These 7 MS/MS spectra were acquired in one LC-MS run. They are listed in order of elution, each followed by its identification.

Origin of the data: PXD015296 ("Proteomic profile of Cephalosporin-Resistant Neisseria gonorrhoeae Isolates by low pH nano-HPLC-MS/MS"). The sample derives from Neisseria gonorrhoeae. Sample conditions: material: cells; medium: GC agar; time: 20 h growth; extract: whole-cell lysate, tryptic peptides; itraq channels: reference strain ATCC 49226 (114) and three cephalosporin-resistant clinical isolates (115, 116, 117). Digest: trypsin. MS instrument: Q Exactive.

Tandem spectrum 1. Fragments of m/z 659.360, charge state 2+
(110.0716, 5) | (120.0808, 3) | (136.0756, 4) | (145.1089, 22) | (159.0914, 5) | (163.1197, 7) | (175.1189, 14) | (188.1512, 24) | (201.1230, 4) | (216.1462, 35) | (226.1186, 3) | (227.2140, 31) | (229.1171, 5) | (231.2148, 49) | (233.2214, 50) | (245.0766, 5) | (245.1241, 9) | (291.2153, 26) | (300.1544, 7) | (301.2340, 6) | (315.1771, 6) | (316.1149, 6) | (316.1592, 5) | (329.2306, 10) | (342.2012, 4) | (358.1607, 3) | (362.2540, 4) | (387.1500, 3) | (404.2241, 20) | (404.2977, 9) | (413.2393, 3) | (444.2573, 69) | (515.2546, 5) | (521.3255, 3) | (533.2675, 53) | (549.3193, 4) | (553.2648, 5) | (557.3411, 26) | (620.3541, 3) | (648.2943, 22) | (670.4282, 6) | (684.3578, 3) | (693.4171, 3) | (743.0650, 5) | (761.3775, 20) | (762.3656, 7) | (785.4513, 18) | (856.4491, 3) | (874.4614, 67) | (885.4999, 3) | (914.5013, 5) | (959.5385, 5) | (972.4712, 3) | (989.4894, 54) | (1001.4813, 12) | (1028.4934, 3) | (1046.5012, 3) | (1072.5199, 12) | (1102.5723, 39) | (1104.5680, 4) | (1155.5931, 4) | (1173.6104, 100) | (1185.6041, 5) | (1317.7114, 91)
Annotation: 175.1189 y1 +R, 404.2241 y4 +AAS, 533.2675 y5 +E, 648.2943 y6 +D, 761.3775 y7 +I, 874.4614 y8 +L, 989.4894 y9 +D, 1102.5723 y10 +I, 216.1462 b1 +[iTRAQ4plex]-A, 329.2306 b2 +I, 444.2573 b3 +D, 557.3411 b4 +L, 670.4282 b5 +I, 785.4513 b6 +D, 914.5013 b7 +E, 245.1241 y2-NH3, 315.1771 y3-H2O, 316.1592 y3-NH3, 515.2546 y5-H2O, 856.4491 y8-H2O, 972.4712 y9-NH3, 188.1512 a1, 301.2340 a2, 1317.7114 precursor, 201.1230 internal-ID-CO, 229.1171 internal-ID, 245.0766 internal-DE, 316.1149 internal-DEA, 342.2012 internal-IDL, 358.1607 internal-IDE, 387.1500 internal-DEAA, 145.1089 tag ion
What it could be:
1. [iTRAQ4plex]-AIDLIDEAASR (firm)
Calculated monoisotopic mass: 1316.7058 Da | Cleavages seen: 8 of 10 | Stretches of unproven order: A8-S10

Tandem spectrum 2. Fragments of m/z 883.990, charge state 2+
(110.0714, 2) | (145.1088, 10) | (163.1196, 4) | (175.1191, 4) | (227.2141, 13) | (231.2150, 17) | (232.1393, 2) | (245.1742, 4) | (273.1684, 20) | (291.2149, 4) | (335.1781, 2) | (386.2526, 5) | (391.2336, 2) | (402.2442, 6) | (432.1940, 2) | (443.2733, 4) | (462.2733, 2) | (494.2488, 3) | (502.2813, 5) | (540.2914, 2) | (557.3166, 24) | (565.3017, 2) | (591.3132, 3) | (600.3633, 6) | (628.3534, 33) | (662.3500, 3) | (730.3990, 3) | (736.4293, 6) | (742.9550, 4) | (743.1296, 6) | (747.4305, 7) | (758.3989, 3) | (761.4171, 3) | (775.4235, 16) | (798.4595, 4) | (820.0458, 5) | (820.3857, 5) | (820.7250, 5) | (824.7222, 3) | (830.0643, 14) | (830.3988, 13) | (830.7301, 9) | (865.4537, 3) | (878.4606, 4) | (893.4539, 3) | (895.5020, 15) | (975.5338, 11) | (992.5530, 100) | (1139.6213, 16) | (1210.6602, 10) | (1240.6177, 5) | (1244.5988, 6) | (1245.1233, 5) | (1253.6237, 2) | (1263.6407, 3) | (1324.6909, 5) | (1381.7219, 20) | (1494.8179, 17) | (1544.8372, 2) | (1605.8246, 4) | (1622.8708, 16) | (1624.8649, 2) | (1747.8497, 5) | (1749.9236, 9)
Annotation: 175.1191 y1 +R, 232.1393 y2 +G, 402.2442 y4 +AV, 895.5020 y9, 992.5530 y10 +P, 1139.6213 y11 +F, 1210.6602 y12 +A, 1324.6909 y13 +N, 1381.7219 y14 +G, 1494.8179 y15 +I, 273.1684 b1 +[iTRAQ4plex]-Q, 386.2526 b2 +I, 443.2733 b3 +G, 557.3166 b4 +N, 628.3534 b5 +A, 775.4235 b6 +F, 975.5338 y10-NH3, 540.2914 b4-NH3, 758.3989 b6-NH3, 245.1742 a1, 600.3633 a5, 747.4305 a6, 391.2336 internal-PPPV, 462.2733 internal-PPPVA, 565.3017 internal-PPVAEA, 591.3132 internal-PPPVAE, 145.1088 tag ion
What it could be:
1. [iTRAQ4plex]-QIGNAFPPPVAEAVGR (firm)
Calculated monoisotopic mass: 1765.9597 Da | Cleavages seen: 10 of 15 | Stretches of unproven order: P8-E12, A13-V14

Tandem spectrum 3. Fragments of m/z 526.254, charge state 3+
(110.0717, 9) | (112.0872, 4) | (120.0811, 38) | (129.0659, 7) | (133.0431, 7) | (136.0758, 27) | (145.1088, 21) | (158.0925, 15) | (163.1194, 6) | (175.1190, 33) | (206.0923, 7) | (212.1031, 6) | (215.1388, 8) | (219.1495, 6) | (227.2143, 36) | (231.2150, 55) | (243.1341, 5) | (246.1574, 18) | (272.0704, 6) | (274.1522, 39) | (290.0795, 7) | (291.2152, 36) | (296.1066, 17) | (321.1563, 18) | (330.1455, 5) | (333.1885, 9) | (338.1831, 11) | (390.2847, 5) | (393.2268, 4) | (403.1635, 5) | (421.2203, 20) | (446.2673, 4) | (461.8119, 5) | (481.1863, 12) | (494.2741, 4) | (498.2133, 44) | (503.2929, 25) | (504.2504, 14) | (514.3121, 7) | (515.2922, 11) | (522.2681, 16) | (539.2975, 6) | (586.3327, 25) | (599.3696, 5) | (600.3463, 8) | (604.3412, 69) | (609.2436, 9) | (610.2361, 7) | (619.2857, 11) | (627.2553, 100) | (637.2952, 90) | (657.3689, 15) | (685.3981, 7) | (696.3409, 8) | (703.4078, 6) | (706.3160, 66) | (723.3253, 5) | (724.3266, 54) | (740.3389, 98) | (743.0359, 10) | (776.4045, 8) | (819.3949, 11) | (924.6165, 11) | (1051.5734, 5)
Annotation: 175.1190 y1 +R, 338.1831 y2 +Y, 498.2133 y3 +C[Carbamidomethyl], 627.2553 y4 +E, 740.3389 y5 +I, 274.1522 b1 +[iTRAQ4plex]-E, 421.2203 b2 +F, 522.2681 b3 +T, 637.2952 b4 +D, 724.3266 b5 +S, 158.0925 y1-NH3, 321.1563 y2-NH3, 481.1863 y3-NH3, 609.2436 y4-H2O, 619.2857 b4-H2O, 706.3160 b5-H2O, 819.3949 b6-H2O, 246.1574 a1, 393.2268 a2, 494.2741 a3, 215.1388 internal-IE-CO, 243.1341 internal-IE, 272.0704 internal-EC[Carbamidomethyl]-H2O, 290.0795 internal-EC[Carbamidomethyl], 403.1635 internal-IEC[Carbamidomethyl], 112.0872 imm(R-NH3), 120.0811 imm(F), 133.0431 imm(C(cam)), 136.0758 imm(Y), 145.1088 tag ion
What it could be:
1. [iTRAQ4plex]-EFTDSIIEC[Carbamidomethyl]YR (firm)
Calculated monoisotopic mass: 1575.7361 Da | Cleavages seen: 10 of 10 | Taxon: Neisseria gonorrhoeae | Stretches of unproven order: none

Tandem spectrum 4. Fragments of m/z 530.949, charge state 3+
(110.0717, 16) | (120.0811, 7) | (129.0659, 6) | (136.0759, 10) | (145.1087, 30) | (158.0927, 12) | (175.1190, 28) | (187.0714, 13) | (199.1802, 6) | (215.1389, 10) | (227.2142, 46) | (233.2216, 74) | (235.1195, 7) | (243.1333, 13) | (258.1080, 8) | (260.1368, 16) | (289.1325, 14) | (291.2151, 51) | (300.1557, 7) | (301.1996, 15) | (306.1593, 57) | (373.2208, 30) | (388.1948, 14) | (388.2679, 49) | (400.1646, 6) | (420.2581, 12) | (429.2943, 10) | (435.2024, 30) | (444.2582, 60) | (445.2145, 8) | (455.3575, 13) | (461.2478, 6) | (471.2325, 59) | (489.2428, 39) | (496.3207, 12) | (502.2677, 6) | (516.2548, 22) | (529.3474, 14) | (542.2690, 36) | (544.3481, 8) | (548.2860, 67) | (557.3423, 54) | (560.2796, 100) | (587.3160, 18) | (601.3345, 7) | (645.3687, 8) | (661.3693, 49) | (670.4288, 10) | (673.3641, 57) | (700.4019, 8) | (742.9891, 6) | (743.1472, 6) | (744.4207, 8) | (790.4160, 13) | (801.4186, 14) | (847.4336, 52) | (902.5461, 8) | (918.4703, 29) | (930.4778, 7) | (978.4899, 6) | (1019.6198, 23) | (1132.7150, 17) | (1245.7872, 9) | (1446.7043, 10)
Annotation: 175.1190 y1 +R, 306.1593 y2 +M, 435.2024 y3 +E, 548.2860 y4 +I, 661.3693 y5 +I, 790.4160 y6 +E, 847.4336 y7 +G, 918.4703 y8 +A, 260.1368 b1 +[iTRAQ4plex]-D, 388.1948 b2 +Q, 489.2428 b3 +T, 560.2796 b4 +A, 673.3641 b5 +L, 801.4186 b7 +AG, 158.0927 y1-NH3, 289.1325 y2-NH3, 471.2325 b3-H2O, 542.2690 b4-H2O, 461.2478 a3, 645.3687 a5, 129.0659 internal-AG, 187.0714 internal-GE, 215.1389 internal-EI-CO, 243.1333 internal-EI, 258.1080 internal-AGE, 300.1557 internal-GEI, 145.1087 tag ion
What it could be:
1. [iTRAQ4plex]-DQTALAGEIIEMR (firm)
Calculated monoisotopic mass: 1589.8205 Da | Cleavages seen: 12 of 12 | Stretches of unproven order: none

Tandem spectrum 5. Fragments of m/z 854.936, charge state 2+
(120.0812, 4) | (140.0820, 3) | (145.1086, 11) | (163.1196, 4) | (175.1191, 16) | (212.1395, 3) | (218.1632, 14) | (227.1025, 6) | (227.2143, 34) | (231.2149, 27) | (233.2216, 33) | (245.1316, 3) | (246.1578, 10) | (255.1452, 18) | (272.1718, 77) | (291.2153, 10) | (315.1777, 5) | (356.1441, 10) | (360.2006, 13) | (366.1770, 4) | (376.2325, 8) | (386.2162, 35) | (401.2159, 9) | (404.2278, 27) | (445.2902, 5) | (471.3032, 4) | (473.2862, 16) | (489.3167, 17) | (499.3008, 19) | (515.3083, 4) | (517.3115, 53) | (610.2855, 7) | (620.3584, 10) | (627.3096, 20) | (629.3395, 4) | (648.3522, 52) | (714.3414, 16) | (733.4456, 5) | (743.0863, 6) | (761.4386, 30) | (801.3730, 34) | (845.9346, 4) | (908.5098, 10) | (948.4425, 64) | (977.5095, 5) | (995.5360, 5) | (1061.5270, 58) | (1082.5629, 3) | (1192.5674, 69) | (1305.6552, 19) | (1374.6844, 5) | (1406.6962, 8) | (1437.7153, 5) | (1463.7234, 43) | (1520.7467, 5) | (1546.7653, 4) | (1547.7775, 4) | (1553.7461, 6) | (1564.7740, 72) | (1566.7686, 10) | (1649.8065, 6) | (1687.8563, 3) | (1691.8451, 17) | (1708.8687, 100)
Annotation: 175.1191 y1 +R, 272.1718 y2 +P, 401.2159 y3 +E, 627.3096 y5 +PE, 714.3414 y6 +S, 801.3730 y7 +S, 948.4425 y8 +F, 1061.5270 y9 +L, 1192.5674 y10 +M, 1305.6552 y11 +L, 1406.6962 y12 +T, 1463.7234 y13 +G, 246.1578 b1 +[iTRAQ4plex]-T, 404.2278 b3 +GT, 517.3115 b4 +L, 648.3522 b5 +M, 761.4386 b6 +L, 908.5098 b7 +F, 995.5360 b8 +S, 1082.5629 b9 +S, 1437.7153 b12 +PEE, 255.1452 y2-NH3, 610.2855 y5-NH3, 386.2162 b3-H2O, 499.3008 b4-H2O, 218.1632 a1, 376.2325 a3, 489.3167 a4, 620.3584 a5, 733.4456 a6, 845.9346 precursor-H2O(2+), 1708.8687 precursor, 227.1025 internal-PE, 245.1316 internal-LM, 356.1441 internal-PEE, 120.0812 imm(F), 145.1086 tag ion
What it could be:
1. [iTRAQ4plex]-TGTLMLFSSPEEPR (firm)
Calculated monoisotopic mass: 1707.8624 Da | Cleavages seen: 12 of 13 | Stretches of unproven order: P10-E11

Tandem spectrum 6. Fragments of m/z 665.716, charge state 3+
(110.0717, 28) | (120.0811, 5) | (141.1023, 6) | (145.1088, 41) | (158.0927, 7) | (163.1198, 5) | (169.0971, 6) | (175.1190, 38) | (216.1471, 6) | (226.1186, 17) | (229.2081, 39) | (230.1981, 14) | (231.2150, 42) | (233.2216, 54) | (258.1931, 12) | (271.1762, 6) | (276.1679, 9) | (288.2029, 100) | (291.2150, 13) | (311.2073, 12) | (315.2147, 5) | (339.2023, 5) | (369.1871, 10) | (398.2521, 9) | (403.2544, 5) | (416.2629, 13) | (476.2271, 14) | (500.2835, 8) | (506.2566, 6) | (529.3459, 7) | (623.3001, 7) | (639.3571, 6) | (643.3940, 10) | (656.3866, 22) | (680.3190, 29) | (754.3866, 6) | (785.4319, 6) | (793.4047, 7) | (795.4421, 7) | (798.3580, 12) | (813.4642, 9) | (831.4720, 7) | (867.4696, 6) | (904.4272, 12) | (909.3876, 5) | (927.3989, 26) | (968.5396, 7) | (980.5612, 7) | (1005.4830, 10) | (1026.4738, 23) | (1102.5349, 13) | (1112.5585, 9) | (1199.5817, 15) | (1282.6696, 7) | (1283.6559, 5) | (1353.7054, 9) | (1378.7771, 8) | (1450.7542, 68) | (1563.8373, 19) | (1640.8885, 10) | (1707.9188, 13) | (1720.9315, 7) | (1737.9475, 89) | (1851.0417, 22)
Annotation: 175.1190 y1 +R, 288.2029 y2 +I, 500.2835 y4 +PD, 656.3866 y5 +R, 785.4319 y14(2+), 1640.8885 y15 +A, 1737.9475 y16 +P, 258.1931 b1 +[iTRAQ4plex]-L, 158.0927 y1-NH3, 271.1762 y2-NH3, 639.3571 y5-NH3, 754.3866 y6-NH3, 867.4696 y7-NH3, 1720.9315 y16-NH3, 980.5612 b9-H2O, 230.1981 a1, 226.1186 internal-PAG, 339.2023 internal-PAGL, 369.1871 internal-DRP, 145.1088 tag ion
What it could be:
1. [iTRAQ4plex]-LPAGLSSEVLLDRPDIR (good)
Calculated monoisotopic mass: 1994.1282 Da | Cleavages seen: 7 of 16 | Taxon: Neisseria gonorrhoeae | Stretches of unproven order: G4-D12, P14-D15
Another precursor seems to contribute: [iTRAQ4plex]-AMEFGLPPTGGC[Carbamidomethyl]GIGIDR (3+, m/z 664.66): 476.2271 b3, 623.3001 b4, 680.3190 b5, 793.4047 b6, 904.4272 y9, 1005.4830 y10, 1102.5349 y11, 1199.5817 y12

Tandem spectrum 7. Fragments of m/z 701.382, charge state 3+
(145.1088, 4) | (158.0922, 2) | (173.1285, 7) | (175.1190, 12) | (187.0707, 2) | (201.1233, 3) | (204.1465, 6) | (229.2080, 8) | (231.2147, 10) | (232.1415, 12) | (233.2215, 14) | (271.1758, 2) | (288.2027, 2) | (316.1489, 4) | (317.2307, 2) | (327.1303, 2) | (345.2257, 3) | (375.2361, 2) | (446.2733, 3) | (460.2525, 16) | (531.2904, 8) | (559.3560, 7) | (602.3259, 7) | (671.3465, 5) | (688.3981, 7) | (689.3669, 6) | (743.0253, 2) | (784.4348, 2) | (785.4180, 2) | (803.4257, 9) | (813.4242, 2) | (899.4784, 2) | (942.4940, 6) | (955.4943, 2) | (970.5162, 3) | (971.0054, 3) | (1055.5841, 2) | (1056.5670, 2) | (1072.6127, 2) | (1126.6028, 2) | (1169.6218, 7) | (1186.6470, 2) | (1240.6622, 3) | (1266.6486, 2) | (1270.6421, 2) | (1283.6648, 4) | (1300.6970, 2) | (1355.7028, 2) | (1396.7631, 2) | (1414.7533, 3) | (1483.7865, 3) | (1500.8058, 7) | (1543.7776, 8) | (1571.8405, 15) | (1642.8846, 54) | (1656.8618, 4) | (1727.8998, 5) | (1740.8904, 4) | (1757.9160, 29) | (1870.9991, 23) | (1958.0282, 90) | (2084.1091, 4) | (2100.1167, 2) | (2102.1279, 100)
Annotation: 175.1190 y1 +R, 288.2027 y2 +I, 375.2361 y3 +S, 446.2733 y4 +A, 559.3560 y5 +L, 688.3981 y6 +E, 803.4257 y7 +D, 1072.6127 y9 +LR, 1186.6470 y10 +N, 1300.6970 y11 +N, 1500.8058 y13 +SL, 1571.8405 y14 +A, 1642.8846 y15 +A, 1757.9160 y16 +D, 1870.9991 y17 +I, 232.1415 b1 +[iTRAQ4plex]-S, 345.2257 b2 +I, 460.2525 b3 +D, 531.2904 b4 +A, 602.3259 b5 +A, 1414.7533 b12, 1543.7776 b13 +E, 1656.8618 b14 +L, 1727.8998 b15 +A, 158.0922 y1-NH3, 271.1758 y2-NH3, 785.4180 y7-H2O, 942.4940 y8-NH3, 1055.5841 y9-NH3, 1169.6218 y10-NH3, 1283.6648 y11-NH3, 1396.7631 y12-NH3, 1483.7865 y13-NH3, 1740.8904 y16-NH3, 671.3465 b6-H2O, 784.4348 b7-H2O, 204.1465 a1, 317.2307 a2, 2102.1279 precursor, 173.1285 internal-SL-CO, 187.0707 internal-DA, 201.1233 internal-SL, 145.1088 tag ion
What it could be:
1. [iTRAQ4plex]-SIDAASLNNLRDELASIR (firm)
Calculated monoisotopic mass: 2101.1249 Da | Cleavages seen: 15 of 17 | Stretches of unproven order: S6-L7, L10-R11